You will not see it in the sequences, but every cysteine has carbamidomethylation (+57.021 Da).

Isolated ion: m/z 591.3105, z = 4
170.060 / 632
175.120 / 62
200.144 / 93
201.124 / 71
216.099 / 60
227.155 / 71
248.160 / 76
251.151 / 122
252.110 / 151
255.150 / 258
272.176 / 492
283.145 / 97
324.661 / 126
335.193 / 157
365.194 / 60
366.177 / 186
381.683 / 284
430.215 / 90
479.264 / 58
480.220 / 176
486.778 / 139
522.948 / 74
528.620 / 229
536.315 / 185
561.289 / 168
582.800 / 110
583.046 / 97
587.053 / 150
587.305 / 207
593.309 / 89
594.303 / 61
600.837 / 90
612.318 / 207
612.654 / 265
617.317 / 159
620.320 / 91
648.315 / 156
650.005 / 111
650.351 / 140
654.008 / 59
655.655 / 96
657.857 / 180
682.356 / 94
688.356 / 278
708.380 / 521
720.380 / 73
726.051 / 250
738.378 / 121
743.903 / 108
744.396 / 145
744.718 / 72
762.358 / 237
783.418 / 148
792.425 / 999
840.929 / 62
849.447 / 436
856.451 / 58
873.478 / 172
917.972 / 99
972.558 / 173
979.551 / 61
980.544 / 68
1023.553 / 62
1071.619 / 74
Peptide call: WIDIHNPATNEVVGRVPQ[Deamidated]STK (98%)
PTMs: deamidation on Q18 | Elemental formula: C104H164N30O33 | Precursor mass error: +2.2 ppm | Explained intensity: 70% | Backbone bonds with an ion: 16 of 20 | Residues the ladder does not order: G14-V16, P17-Q18, T20-K21
Marked peaks:
* 248.160 = y2
* 335.193 = y3
* 561.289 = y5
* 873.478 = y8
* 972.558 = y9
* 486.778 = y9 2+
* 1071.619 = y10
* 536.315 = y10 2+
* 600.837 = y11 2+
* 657.857 = y12 2+
* 708.380 = y13 2+
* 743.903 = y14 2+
* 792.425 = y15 2+
* 528.620 = y15 3+
* 849.447 = y16 2+
* 917.972 = y17 2+
* 612.318 = y17 3+
* 650.005 = y18 3+
* 688.356 = y19 3+
* 726.051 = y20 3+
* 856.451 = y8-NH3
* 783.418 = y15-H2O 2+
* 840.929 = y16-NH3 2+
* 762.358 = b6-NH3
* 381.683 = b6-NH3 2+
* 430.215 = b7-NH3 2+
* 272.176 = a2
* 587.053 = prec-NH3 4+
* 216.099 = internal-TN
* 251.151 = internal-IH
* 252.110 = internal-HN
* 365.194 = internal-IHN
* 366.177 = internal-DIH
* 479.264 = internal-IDIH
* 480.220 = internal-DIHN
* 587.305 = prec-NH3 4+ iso1
* 612.654 = y17 3+ iso1

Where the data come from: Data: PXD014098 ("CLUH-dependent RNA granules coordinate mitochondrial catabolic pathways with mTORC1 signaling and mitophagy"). Sampled organism(s): Mus musculus. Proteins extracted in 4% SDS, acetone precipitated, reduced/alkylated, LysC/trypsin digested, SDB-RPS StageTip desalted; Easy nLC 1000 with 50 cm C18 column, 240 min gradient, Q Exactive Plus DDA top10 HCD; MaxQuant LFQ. Sample conditions: material: primary hepatocytes; genotype: liver-specific Cluh knockout. Peptides were generated by digestion with trypsin. Note that fragmentation was by HCD.